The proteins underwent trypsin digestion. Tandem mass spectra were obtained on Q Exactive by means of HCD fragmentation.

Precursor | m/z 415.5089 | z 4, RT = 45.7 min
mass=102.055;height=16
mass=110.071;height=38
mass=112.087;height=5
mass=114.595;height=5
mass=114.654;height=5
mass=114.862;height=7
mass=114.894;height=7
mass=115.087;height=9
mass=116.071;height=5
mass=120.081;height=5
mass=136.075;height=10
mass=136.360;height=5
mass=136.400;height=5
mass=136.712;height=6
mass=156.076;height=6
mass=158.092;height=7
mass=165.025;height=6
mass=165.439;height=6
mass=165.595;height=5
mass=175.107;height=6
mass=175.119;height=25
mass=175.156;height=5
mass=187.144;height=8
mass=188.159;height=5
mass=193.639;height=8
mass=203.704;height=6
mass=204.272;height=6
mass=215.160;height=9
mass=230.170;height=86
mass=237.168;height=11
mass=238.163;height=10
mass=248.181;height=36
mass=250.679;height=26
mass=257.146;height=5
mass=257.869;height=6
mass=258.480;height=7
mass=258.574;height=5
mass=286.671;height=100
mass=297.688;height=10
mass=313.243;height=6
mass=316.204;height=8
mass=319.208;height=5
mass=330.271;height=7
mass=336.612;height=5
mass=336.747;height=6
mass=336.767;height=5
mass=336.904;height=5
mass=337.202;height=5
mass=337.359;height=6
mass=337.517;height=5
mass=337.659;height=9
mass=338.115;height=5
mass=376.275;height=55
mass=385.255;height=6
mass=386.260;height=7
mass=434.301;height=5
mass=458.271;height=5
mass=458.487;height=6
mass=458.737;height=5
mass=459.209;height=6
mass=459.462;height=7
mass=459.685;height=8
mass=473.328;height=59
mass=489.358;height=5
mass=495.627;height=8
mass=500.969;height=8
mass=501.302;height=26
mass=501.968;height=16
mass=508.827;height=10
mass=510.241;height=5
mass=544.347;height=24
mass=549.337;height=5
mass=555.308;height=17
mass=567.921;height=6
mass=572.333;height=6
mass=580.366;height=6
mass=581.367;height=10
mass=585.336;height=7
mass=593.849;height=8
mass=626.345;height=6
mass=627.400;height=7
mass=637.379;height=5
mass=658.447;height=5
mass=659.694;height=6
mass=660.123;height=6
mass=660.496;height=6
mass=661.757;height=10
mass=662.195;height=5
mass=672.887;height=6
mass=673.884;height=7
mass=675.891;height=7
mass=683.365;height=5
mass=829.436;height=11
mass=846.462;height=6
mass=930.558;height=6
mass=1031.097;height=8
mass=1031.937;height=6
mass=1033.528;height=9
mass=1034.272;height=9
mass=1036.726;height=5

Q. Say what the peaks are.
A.
102.055: Imm-E
112.087: Imm-R-NH3
193.639: b(1) 2+
230.170: whole tag
237.168: y(2) 2+
286.671: b(3) 2+
376.275: y(1)
473.328: y(2)
508.827: y(5) 2+
544.347: y(6) 2+
555.308: b(3)-NH3
572.333: b(3)
585.336: b(7)-NH3 2+
593.849: b(7) 2+
626.345: b(4)-NH3
637.379: y(8) 2+
683.365: b(5)-NH3
829.436: b(6)

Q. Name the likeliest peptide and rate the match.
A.
- (+229.16)-RADAGEK(+229.16)PK(+229.16) | 0.99